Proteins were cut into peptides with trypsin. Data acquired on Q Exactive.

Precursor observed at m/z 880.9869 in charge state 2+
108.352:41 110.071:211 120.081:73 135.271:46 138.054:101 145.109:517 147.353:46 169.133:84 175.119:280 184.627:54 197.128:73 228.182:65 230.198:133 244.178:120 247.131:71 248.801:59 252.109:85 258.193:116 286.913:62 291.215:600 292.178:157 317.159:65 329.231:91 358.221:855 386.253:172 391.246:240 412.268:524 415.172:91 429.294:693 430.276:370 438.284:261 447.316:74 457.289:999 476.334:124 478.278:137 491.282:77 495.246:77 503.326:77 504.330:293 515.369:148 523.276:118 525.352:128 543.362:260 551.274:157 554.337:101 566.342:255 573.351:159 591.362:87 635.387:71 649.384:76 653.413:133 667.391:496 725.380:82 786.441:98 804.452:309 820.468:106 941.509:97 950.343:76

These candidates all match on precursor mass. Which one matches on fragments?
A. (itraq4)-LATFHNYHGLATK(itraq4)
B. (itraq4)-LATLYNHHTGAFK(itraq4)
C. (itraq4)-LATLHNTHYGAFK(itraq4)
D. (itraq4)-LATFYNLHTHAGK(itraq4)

B
Number of matched b and y ions: 4 for A, 11 for B, 7 for C and 4 for D.

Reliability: 0.99
Ion assignments: Imm-H at 110.071, Imm-F at 120.081, cleaved tag at 145.109, a1 at 230.198, b1 at 258.193, y1 at 291.215, b2 at 329.231, b3-H2O at 412.268, int YNH at 415.172, b3 at 430.276, y2 at 438.284, a4 at 515.369, b4-H2O at 525.352, b4 at 543.362, y4 at 566.342, y5-H2O at 649.384, y5 at 667.391, y6-H2O at 786.441, y6 at 804.452, b6 at 820.468, y7 at 941.509